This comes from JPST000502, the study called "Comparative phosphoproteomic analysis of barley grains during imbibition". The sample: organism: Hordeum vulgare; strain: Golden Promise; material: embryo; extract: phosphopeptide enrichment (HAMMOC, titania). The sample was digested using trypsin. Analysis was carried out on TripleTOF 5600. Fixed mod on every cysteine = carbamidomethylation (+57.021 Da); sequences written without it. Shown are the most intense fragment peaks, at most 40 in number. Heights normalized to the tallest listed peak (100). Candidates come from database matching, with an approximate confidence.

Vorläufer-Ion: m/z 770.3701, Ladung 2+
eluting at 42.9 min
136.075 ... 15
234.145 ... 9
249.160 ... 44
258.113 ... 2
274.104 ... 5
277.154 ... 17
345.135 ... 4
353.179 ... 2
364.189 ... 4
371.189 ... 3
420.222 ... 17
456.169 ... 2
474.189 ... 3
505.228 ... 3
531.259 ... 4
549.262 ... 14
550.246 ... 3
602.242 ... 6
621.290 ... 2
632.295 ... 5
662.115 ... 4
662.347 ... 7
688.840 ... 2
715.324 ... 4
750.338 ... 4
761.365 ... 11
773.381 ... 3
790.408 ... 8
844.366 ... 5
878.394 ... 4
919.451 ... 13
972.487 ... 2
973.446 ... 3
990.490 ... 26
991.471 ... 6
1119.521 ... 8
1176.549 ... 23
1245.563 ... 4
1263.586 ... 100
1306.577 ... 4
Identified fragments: 234.145 y2 +SK, 420.222 y3 +W, 549.262 y4 +E, 662.347 y5 +I, 790.408 y6 +Q, 919.451 y7 +E, 990.490 y8 +A, 1119.521 y9 +E, 1176.549 y10 +G, 1263.586 y11 +S, 632.295 y11++, 688.840 y12++ +L, 277.154 b2 +YL, 364.189 b3 +S, 550.246 b5 +GE, 621.290 b6 +A, 750.338 b7 +E, 878.394 b8 +Q, 991.471 b9 +I, 1306.577 b11 +EW, 531.259 y4-H2O, 773.381 y6-NH3, 972.487 y8-H2O, 1245.563 y11-H2O, 973.446 b9-H2O, 249.160 a2, 761.365 prec-H2O++, 274.104 int(SGE), 353.179 int(EQI-H2O), 371.189 int(EQI), 136.075 immonium Y
Best match: YLSGEAEQIEWSK
Confidence: 0.99
Competing matches: n/a
PTMs: none
Chemical formula: C69H102N16O24
Calculated mass: 1538.7253 Da
Explained intensity: 92%
Backbone bonds with an ion: 11 of 12
Observed mass: 1538.726 Da